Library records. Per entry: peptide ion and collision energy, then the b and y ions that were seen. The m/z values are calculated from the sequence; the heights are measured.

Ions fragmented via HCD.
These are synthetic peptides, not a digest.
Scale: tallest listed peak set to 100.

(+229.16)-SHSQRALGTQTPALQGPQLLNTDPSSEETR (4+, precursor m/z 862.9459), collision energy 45
'175.119': 11 [y(1)]
'276.167': 18 [y(2)]
'317.202': 5 [b(1)]
'405.209': 7 [y(3)]
'413.230': 2 [b(5)^2]
'448.749': 1 [b(6)^2]
'454.261': 4 [b(2)]
'466.255': 1 [b(11)^3]
'505.291': 2 [b(7)^2]
'533.801': 2 [b(8)^2]
'534.252': 2 [y(4)]
'541.293': 2 [b(3)]
'584.325': 6 [b(9)^2]
'621.284': 5 [y(5)]
'648.354': 25 [b(10)^2]
'669.352': 2 [b(4)]
'698.878': 27 [b(11)^2]
'708.316': 4 [y(6)]
'747.405': 9 [b(12)^2]
'782.923': 45 [b(13)^2]
'805.369': 100 [y(7)]
'825.453': 9 [b(5)]
'839.465': 14 [b(14)^2]
'896.490': 1 [b(6)]
'903.495': 9 [b(15)^2]
'920.396': 4 [y(8)]
'932.005': 5 [b(16)^2]
'1009.574': 2 [b(7)]
'1021.443': 4 [y(9)]
'1066.595': 1 [b(8)]
'1135.486': 9 [y(10)]
'1167.643': 2 [b(9)]
'1248.570': 6 [y(11)]
'1295.702': 2 [b(10)]
'1396.749': 2 [b(11)]
'1564.839': 1 [b(13)]

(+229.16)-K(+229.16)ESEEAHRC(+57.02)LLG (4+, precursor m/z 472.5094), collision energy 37
'189.123': 10 [y(2)]
'294.218': 10 [b(1)^2]
'358.739': 20 [b(2)^2]
'378.203': 3 [y(6)^2]
'402.255': 21 [b(3)^2]
'413.721': 2 [y(7)^2]
'423.900': 3 [b(7)^3]
'466.776': 69 [b(4)^2]
'475.933': 67 [b(8)^3]
'529.277': 72 [b(9)^3]
'531.298': 100 [b(5)^2]
'566.816': 32 [b(6)^2]
'566.971': 21 [b(10)^3]
'618.339': 12 [y(5)]
'635.346': 13 [b(7)^2]
'755.398': 10 [y(6)]
'1061.588': 3 [b(5)]

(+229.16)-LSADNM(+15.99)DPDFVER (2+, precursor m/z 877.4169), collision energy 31
'175.119': 17 [y(1)]
'304.162': 3 [y(2)]
'343.254': 14 [b(1)]
'403.230': 2 [y(3)]
'430.286': 6 [b(2)]
'501.323': 5 [b(3)]
'550.298': 38 [y(4)]
'616.350': 23 [b(4)]
'730.393': 6 [b(5)]
'762.378': 100 [y(6)]
'877.405': 80 [y(7)]
'992.456': 21 [b(7)]
'1138.483': 5 [y(9)]
'1204.535': 5 [b(9)]
'1411.579': 2 [y(12)]

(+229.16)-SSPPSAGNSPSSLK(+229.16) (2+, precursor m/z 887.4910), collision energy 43
'317.202': 92 [b(1)]
'376.276': 70 [y(1)]
'404.234': 100 [b(2)]
'489.360': 32 [y(2)]
'501.287': 7 [b(3)]
'576.392': 27 [y(3)]
'663.424': 9 [y(4)]
'685.372': 21 [b(5)]
'685.878': 17 [y(12)^2]
'756.409': 10 [b(6)]
'760.477': 83 [y(5)]
'813.430': 9 [b(7)]
'847.509': 28 [y(6)]
'927.473': 14 [b(8)]
'961.552': 6 [y(7)]
'1014.505': 10 [b(9)]
'1018.573': 19 [y(8)]
'1089.610': 10 [y(9)]
'1176.642': 11 [y(10)]
'1273.695': 15 [y(11)]
'1370.748': 12 [y(12)]

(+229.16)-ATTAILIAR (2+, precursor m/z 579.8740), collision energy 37
'175.119': 65 [y(1)]
'246.156': 9 [y(2)]
'301.207': 18 [b(1)]
'359.240': 6 [y(3)]
'402.255': 9 [b(2)]
'472.324': 7 [y(4)]
'503.303': 13 [b(3)]
'574.340': 78 [b(4)]
'585.408': 6 [y(5)]
'656.445': 8 [y(6)]
'687.424': 100 [b(5)]
'757.493': 12 [y(7)]
'800.508': 71 [b(6)]
'858.541': 24 [y(8)]
'913.592': 13 [b(7)]
'984.629': 8 [b(8)]

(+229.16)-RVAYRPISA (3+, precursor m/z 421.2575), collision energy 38
'177.087': 100 [y(2)]
'193.639': 71 [b(1)^2]
'243.174': 5 [b(2)^2]
'278.692': 24 [b(3)^2]
'360.224': 48 [b(4)^2]
'387.224': 10 [y(4)]
'438.274': 10 [b(5)^2]
'486.801': 48 [b(6)^2]
'543.325': 14 [y(5)]
'556.377': 5 [b(3)]
'706.388': 29 [y(6)]
'719.440': 14 [b(4)]
'777.425': 29 [y(7)]
'876.494': 19 [y(8)]

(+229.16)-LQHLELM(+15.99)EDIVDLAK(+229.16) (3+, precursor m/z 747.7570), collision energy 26
'304.690': 1 [b(3)^2]
'361.232': 2 [b(4)^2]
'376.276': 33 [y(1)]
'425.753': 10 [b(5)^2]
'444.292': 1 [y(6)^2]
'447.313': 53 [y(2)]
'471.313': 2 [b(2)]
'482.295': 9 [b(6)^2]
'555.813': 20 [b(7)^2]
'560.397': 23 [y(3)]
'608.372': 4 [b(3)]
'620.334': 18 [b(8)^2]
'675.424': 64 [y(4)]
'677.847': 100 [b(9)^2]
'696.386': 2 [y(10)^2]
'734.389': 90 [b(10)^2]
'760.908': 1 [y(11)^2]
'774.492': 55 [y(5)]
'783.924': 46 [b(11)^2]
'841.437': 74 [b(12)^2]
'850.498': 9 [b(5)]
'885.979': 1 [y(13)^2]
'887.576': 9 [y(6)]
'897.979': 21 [b(13)^2]
'933.498': 13 [b(14)^2]
'963.582': 5 [b(6)]
'1002.603': 7 [y(7)]
'1131.646': 6 [y(8)]
'1278.681': 2 [y(9)]
'1354.687': 2 [b(9)]
'1391.765': 2 [y(10)]
'1467.771': 2 [b(10)]

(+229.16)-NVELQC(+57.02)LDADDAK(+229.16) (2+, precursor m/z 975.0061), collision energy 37
'344.213': 72 [b(1)]
'376.276': 39 [y(1)]
'443.282': 39 [b(2)]
'447.313': 98 [y(2)]
'562.340': 46 [y(3)]
'572.324': 100 [b(3)]
'677.367': 13 [y(4)]
'685.408': 37 [b(4)]
'748.404': 44 [y(5)]
'813.467': 34 [b(5)]
'863.431': 18 [y(6)]
'973.497': 16 [b(6)]
'976.515': 11 [y(7)]
'1086.582': 7 [b(7)]
'1136.546': 18 [y(8)]
'1201.608': 24 [b(8)]
'1264.604': 7 [y(9)]
'1272.646': 4 [b(9)]
'1377.688': 7 [y(10)]
'1387.672': 9 [b(10)]
'1502.699': 12 [b(11)]
'1506.731': 6 [y(11)]
'1573.737': 2 [b(12)]
'1605.799': 3 [y(12)]

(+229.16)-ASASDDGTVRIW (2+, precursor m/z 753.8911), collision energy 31
'205.097': 5 [y(1)]
'301.207': 16 [b(1)]
'318.181': 5 [y(2)]
'388.239': 9 [b(2)]
'459.276': 8 [b(3)]
'474.282': 3 [y(3)]
'546.308': 6 [b(4)]
'573.351': 2 [y(4)]
'595.304': 53 [b(10)^2]
'651.846': 16 [b(11)^2]
'661.335': 55 [b(5)]
'674.398': 2 [y(5)]
'731.420': 100 [y(6)]
'776.362': 68 [b(6)]
'833.384': 9 [b(7)]
'846.447': 35 [y(7)]
'934.432': 18 [b(8)]
'961.474': 4 [y(8)]
'1033.500': 7 [b(9)]
'1048.506': 6 [y(9)]
'1119.543': 6 [y(10)]
'1189.601': 1 [b(10)]
'1206.575': 16 [y(11)]

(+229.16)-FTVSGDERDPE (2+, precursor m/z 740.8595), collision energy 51
'148.060': 6 [y(1)]
'245.113': 100 [y(2)]
'360.140': 8 [y(3)]
'377.239': 68 [b(1)]
'478.286': 59 [b(2)]
'516.241': 18 [y(4)]
'577.355': 17 [b(3)]
'645.284': 18 [y(5)]
'664.387': 7 [b(4)]
'721.408': 3 [b(5)]
'836.435': 12 [b(6)]

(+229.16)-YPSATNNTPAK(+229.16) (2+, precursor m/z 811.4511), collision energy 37
'376.276': 38 [y(1)]
'393.234': 93 [b(1)]
'447.313': 6 [y(2)]
'490.286': 4 [b(2)]
'544.366': 100 [y(3)]
'577.318': 8 [b(3)]
'615.338': 9 [y(10)^2]
'645.413': 24 [y(4)]
'648.355': 12 [b(4)]
'749.403': 9 [b(5)]
'759.456': 10 [y(5)]
'863.446': 9 [b(6)]
'873.499': 12 [y(6)]
'974.547': 12 [y(7)]
'977.489': 16 [b(7)]
'1045.584': 7 [y(8)]
'1078.537': 17 [b(8)]
'1132.616': 7 [y(9)]
'1229.669': 56 [y(10)]
'1246.627': 3 [b(10)]